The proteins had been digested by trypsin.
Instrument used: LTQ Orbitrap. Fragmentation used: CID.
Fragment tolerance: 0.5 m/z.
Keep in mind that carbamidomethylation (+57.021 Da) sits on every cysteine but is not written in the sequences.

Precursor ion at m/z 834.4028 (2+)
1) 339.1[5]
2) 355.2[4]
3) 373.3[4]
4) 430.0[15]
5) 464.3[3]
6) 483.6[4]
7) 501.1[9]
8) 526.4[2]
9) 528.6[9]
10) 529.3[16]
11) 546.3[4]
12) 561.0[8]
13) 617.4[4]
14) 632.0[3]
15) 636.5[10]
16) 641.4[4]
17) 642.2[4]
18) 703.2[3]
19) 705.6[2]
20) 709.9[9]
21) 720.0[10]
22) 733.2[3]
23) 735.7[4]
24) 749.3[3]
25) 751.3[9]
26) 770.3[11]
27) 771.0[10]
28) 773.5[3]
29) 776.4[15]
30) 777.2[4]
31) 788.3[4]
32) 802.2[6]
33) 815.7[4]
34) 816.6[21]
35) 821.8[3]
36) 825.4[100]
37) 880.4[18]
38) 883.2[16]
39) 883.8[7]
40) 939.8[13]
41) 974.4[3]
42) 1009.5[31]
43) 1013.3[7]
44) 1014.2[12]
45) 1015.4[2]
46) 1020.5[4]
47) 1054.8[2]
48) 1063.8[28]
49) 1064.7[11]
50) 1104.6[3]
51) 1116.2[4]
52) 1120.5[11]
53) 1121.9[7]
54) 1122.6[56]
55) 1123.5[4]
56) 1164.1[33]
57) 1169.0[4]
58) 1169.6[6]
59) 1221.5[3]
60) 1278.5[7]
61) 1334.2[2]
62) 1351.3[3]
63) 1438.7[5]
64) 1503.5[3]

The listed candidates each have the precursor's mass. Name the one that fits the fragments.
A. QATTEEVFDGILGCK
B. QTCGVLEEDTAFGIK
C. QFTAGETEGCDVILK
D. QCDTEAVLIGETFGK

Result: B, QTCGVLEEDTAFGIK.

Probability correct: 99%
Assigned peaks: b4-NH3 = 430.0; y4 = 464.3; b5-NH3 = 529.3; b5 = 546.3; y6 = 636.5; b6-H2O = 641.4; y13++ = 720.0; y7 = 751.3; b7-H2O or y14++ = 770.3; b7 = 788.3; parent-H2O++ = 825.4; y8 = 880.4; y9 = 1009.5; b9-H2O = 1014.2; y10-H2O = 1104.6; y10 = 1122.6; y10 isotope = 1123.5; y11 = 1221.5; y13 = 1438.7